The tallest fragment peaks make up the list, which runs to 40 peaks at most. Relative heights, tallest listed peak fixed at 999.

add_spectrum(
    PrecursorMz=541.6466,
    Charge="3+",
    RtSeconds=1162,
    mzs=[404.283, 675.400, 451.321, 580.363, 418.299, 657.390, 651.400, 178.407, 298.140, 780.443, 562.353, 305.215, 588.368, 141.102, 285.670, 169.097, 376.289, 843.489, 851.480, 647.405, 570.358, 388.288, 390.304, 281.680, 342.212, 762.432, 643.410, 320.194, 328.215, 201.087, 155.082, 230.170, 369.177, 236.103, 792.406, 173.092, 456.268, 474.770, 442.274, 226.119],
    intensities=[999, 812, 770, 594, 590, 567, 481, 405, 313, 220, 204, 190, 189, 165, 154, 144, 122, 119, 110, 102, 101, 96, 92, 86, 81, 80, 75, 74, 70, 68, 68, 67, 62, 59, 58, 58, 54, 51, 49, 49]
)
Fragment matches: 451.321 = y1 | 580.363 = y2 | 651.400 = y3 | 780.443 = y4 | 851.480 = y5 | 474.770 = y6^2 | 404.283 = b1 | 588.368 = b3 | 675.400 = b4 | 843.489 = b6 | 562.353 = y2-H2O | 281.680 = y2-H2O^2 | 762.432 = y4-H2O | 570.358 = b3-H2O | 657.390 = b4-H2O | 376.289 = a1 | 647.405 = a4 | 141.102 = internal-PA-CO | 169.097 = internal-PA | 173.092 = internal-AE-CO | 201.087 = internal-AE | 298.140 = internal-PAE | 369.177 = internal-PSSP | 305.215 = cleaved tag
Best candidate: (+304.21)-VPSSPAEAEK(+304.21) (99%)
Calculated mass: 1621.9172 Da
Share of listed intensity explained: 76%
Source protein: Terminal uridylyltransferase 4 (TUT4, Q5TAX3)
Position in protein: 153-162
Species: Homo sapiens
Order not fixed by the main ion series: P2-S3

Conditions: The sample material stems from Homo sapiens. enzyme=trypsin. Which instrument and fragmentation? Orbitrap Fusion Lumos and HCD.